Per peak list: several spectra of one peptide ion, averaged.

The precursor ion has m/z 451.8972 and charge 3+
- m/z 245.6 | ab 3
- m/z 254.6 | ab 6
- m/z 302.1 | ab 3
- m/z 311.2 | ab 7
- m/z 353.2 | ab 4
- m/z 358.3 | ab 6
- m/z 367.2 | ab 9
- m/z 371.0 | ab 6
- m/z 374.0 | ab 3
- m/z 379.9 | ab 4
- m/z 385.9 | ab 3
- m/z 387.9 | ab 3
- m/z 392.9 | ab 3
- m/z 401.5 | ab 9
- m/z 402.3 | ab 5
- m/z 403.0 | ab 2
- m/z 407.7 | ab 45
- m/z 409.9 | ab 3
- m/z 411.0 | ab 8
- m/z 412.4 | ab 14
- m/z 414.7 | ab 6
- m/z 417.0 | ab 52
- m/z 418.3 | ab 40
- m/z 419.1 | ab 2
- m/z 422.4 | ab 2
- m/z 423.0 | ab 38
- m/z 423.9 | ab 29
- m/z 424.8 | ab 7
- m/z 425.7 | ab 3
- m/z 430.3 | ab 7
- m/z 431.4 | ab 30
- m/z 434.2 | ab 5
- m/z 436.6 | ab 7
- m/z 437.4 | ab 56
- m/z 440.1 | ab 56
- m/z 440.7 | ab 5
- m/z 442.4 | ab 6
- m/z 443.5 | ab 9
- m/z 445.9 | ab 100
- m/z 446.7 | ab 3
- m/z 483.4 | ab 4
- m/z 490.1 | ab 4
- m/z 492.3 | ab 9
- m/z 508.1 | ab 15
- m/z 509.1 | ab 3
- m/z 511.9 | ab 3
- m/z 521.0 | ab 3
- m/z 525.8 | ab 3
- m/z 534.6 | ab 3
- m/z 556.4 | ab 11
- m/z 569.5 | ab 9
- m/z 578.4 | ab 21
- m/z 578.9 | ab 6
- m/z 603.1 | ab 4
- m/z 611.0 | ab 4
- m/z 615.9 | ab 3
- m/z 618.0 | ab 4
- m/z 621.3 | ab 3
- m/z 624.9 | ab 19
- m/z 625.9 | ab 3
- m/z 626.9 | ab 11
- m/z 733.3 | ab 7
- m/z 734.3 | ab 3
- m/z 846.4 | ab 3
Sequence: TPSRPGHLHGAHS
Match confidence: 99%
PTMs: none; Calculated mass: 1352.6698 Da; Matched intensity: 42%; Source protein: D-amino acid dehydrogenase (dadA, P0A6J5); Location: 420-432
Assignments: 311.2: y6 2+, 353.2: y4-H2O, 367.2: b7 2+, 417.0: b12 3+, 418.3: y12 3+, 445.9: p-H2O 3+, 492.3: b9 2+, 508.1: y5, 509.1: y5 isotope, 556.4: b11 2+, 569.5: y11-H2O 2+, 578.4: y11 2+, 621.3: y6, 624.9: b12 2+, 626.9: y12 2+, 733.3: b7, 734.3: b7 isotope, 846.4: b8

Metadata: The sample under study is from Escherichia coli. Which fragmentation method? CID. Fragment masses are of low resolution, good to about 0.5 m/z.